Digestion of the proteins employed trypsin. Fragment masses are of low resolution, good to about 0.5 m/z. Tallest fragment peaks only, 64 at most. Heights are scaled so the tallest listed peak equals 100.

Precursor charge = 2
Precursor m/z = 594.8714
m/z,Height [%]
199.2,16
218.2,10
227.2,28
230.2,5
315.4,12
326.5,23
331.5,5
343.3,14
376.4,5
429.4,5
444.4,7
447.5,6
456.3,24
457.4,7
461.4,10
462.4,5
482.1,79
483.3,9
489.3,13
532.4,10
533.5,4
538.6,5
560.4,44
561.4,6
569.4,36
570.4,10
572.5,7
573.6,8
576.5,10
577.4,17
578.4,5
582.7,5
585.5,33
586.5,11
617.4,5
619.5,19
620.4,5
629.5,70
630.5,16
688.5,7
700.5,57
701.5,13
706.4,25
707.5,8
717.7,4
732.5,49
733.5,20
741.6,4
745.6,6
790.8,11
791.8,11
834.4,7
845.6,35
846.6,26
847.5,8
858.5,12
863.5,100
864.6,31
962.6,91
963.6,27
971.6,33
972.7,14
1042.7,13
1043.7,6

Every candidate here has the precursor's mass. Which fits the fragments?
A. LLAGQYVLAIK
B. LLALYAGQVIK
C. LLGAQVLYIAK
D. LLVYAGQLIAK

Option D. Tally of matched b and y ions: 12 for A, 5 for B, 13 for C and 20 for D.

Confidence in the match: 0.99
Peak assignments: y2 +AK 218.2, y3 +I 331.5, y4 +L 444.4, y5 +Q 572.5, y6 +G 629.5, y6^2+ 315.4, y7 +A 700.5, y8 +Y 863.5, y9 +V 962.6, y9^2+ 482.1, b2 +LL 227.2, b4 +VY 489.3, b5 +A 560.4, b6 +G 617.4, b7 +Q 745.6, b8 +L 858.5, b9 +I 971.6, b10 +A 1042.7, a2 199.2, a4 461.4, a5 532.4, precursor-H2O^2+ 585.5, b5 isotope 561.4, y6 isotope 630.5, y7 isotope 701.5, y8 isotope 864.6, y9 isotope 963.6, b9 isotope 972.7, b10 isotope 1043.7